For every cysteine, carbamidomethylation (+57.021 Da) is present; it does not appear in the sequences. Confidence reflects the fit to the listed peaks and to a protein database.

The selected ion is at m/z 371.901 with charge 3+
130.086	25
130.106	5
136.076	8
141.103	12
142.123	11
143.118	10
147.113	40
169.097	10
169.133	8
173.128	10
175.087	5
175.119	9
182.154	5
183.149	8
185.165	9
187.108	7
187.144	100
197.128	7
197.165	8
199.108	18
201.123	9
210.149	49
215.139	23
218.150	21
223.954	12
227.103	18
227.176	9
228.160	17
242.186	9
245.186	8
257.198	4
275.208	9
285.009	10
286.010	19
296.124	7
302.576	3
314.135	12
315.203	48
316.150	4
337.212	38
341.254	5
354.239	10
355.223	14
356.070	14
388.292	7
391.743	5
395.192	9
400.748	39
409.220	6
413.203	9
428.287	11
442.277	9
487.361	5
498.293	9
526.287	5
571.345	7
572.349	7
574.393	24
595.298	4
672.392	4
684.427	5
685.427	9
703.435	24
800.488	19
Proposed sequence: TIVPESVLKK [0.65]; or TLVPESVLKK [0.30]
Explained peaks under the best match:
130.086,y1-NH3
147.113,y1
187.144,a2
197.128,b2-H2O
215.139,b2
257.198,y2-H2O
275.208,y2
296.124,PES-H2O internal
314.135,PES internal
316.150,ESV internal
388.292,y3
391.743,y7-H2O^2
400.748,y7^2
413.203,VPES internal
487.361,y4
526.287,PESVL internal
574.393,y5
685.427,y6-H2O
703.435,y6
800.488,y7
Probable co-eluting peptide: KIVTEILPAK [z=3] - y2 218.150, b2 242.186, y3 315.203, b3 341.254, y4 428.287, b5 571.345, b6 684.427

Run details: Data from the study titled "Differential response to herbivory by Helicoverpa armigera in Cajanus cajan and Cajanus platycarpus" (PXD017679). organism=Cajanus cajan. Sample details: material: leaf. The digestion used trypsin. Data acquired on Q Exactive HF.